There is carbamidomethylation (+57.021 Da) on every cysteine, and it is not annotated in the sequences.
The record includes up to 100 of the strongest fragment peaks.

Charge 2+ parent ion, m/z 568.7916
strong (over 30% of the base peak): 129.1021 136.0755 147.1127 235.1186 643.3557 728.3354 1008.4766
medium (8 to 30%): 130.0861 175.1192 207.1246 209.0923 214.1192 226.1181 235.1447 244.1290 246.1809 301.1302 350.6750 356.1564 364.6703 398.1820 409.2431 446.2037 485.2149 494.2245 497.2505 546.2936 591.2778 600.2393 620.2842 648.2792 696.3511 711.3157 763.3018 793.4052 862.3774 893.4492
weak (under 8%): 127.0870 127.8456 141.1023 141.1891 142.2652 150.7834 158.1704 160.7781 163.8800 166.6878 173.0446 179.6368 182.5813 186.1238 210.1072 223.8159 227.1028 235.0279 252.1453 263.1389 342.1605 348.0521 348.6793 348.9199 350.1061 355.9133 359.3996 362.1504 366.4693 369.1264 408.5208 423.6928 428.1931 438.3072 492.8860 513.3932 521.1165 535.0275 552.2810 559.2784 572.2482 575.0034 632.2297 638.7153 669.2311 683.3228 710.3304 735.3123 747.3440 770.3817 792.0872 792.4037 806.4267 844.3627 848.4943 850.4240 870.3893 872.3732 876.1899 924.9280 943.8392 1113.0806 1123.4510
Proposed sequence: KN(+0.98)SYPHYVK
ID confidence: confident
Modified residues: deamidation on N2
Elemental formula: C53H77N13O15
Calculated monoisotopic mass: 1135.5662 Da
Bond coverage: 7 of 8
Protein: NADH-ubiquinone oxidoreductase chain 5 (MT-ND5, P03915)
Fragment annotation:
147.11: y(1)
246.18: y(2)
409.24: y(3)
643.36: y(5)
893.45: y(7)
1008.48: y(8)
244.13: b(2)
494.22: b(4)
591.28: b(5)
728.34: b(6)
364.67: b(6)++
446.20: b(7)++
129.10: y(1)-H2O
130.09: y(1)-NH3
226.12: b(2)-H2O
227.10: b(2)-NH3
710.33: b(6)-H2O
711.32: b(6)-NH3
356.16: b(6)-NH3++
207.12: int(PH-CO)
235.12: int(PH)
235.14: int(YV-CO)
263.14: int(YV)
301.13: int(HY)
398.18: int(YPH)
485.21: int(SYPH)
497.25: int(PHYV)
136.08: imm Y

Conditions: This sample is of Homo sapiens origin. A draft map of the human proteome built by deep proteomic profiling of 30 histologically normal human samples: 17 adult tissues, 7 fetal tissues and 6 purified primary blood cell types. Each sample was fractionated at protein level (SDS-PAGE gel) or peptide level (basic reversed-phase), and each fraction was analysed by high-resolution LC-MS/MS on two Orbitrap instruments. Conditions of this sample: clinical group: histologically normal; time: adult; material: heart; extract: basic reversed-phase peptide fractionation; method: basic reversed-phase fractionation, LTQ Orbitrap Elite; fraction: 09. Protease used: trypsin. The peptide ions were fragmented by HCD.